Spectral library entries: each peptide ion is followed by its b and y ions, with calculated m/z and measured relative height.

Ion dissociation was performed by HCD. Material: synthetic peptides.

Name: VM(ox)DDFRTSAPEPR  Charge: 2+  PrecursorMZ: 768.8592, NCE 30
175.119[71](y1)  247.111[9](b2)  272.172[1000](y2)  457.246[7](y8 2+)  498.267[52](y4)
530.780[568](y9 2+)  569.304[25](y5)  588.294[210](y10 2+)  645.807[40](y11 2+)  656.336[37](y6)
757.384[52](y7)  780.334[9](b6)  1039.451[34](b9)  1265.547[320](b11)

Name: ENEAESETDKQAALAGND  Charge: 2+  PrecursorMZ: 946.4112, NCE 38
134.045[38](y1)  244.093[1000](b2)  248.088[488](y2)  305.109[208](y3)  373.135[473](b3)
376.146[216](y4)  444.173[157](b4)  489.230[67](y5)  560.267[32](y6)  567.233[32](b10 2+)
573.215[101](b5)  660.247[38](b6)  760.347[176](y15 2+)  789.290[28](b7)  887.458[38](y9)
1005.364[20](b9)  1133.459[41](b10)  1261.518[52](b11)  1332.555[57](b12)  1403.592[40](b13)

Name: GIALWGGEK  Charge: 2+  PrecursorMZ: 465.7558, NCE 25
147.113[14](y1)  171.113[363](b2)  242.150[266](b3)  276.155[6](y2)  288.642[10](y5 2+)
333.177[21](y3)  345.184[16](y6 2+)  355.234[34](b4)  380.703[38](y7 2+)  390.198[126](y4)
437.245[7](y8 2+)  541.313[13](b5)  576.278[443](y5)  598.335[2](b6)  655.356[1](b7)
689.362[296](y6)  760.399[1000](y7)  784.399[2](b8)

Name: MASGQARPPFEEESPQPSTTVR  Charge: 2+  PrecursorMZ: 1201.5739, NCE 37
175.119[730](y1)  203.085[128](b2)  475.197[189](b5)  660.367[382](y6)  702.335[860](b7)
850.910[549](y15 2+)  885.479[462](y8)  972.511[753](y9)  1101.553[402](y10)  1172.552[236](b11)
1230.596[235](y11)  1301.594[292](b12)  1359.639[121](y12)  1430.637[409](b13)  1517.669[348](b14)
1603.760[310](y14)  1700.813[1000](y15)  1742.780[224](b16)